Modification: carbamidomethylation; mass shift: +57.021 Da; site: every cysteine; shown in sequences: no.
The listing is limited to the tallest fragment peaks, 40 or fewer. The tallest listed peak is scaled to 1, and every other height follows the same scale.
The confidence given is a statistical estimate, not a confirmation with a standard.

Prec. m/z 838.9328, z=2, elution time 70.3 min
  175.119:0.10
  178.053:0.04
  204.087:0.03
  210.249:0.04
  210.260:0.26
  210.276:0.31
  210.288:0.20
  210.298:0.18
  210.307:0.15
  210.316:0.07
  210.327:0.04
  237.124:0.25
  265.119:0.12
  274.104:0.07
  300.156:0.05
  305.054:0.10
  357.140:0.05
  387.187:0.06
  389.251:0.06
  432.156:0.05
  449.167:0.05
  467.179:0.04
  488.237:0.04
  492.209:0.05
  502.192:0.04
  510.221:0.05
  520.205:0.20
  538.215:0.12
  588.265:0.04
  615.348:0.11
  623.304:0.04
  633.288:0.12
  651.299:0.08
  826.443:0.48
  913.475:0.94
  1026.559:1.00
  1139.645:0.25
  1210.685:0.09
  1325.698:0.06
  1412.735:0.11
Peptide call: TYSDAIISPNPETIR
Reliability: high
Theoretical neutral mass: 1675.8417 Da; Precursor error: +5.6 ppm; Backbone bonds with an ion: 10 of 14; Order taken from the database: T1-Y2, P9-N10, P11-E12, T13-I14
Marked peaks:
m/z 175.12: y1
m/z 237.12: a2
m/z 265.12: b2
m/z 274.10: internal-SDA
m/z 300.16: internal-DAI
m/z 387.19: internal-SDAI
m/z 389.25: y3
m/z 449.17: b4-18
m/z 467.18: b4
m/z 510.22: a5
m/z 520.21: b5-18
m/z 538.22: b5
m/z 615.35: y5
m/z 623.30: a6
m/z 633.29: b6-18
m/z 651.30: b6
m/z 826.44: y7
m/z 913.48: y8
m/z 1026.56: y9
m/z 1139.65: y10
m/z 1210.69: y11
m/z 1325.70: y12
m/z 1412.74: y13

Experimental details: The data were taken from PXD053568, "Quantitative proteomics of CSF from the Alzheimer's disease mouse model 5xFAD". Taxonomy: Mus musculus. Conditions of this sample: material: cerebrospinal fluid. The sample was digested using trypsin. Precursors were fragmented using HCD; instrument: Q Exactive HF.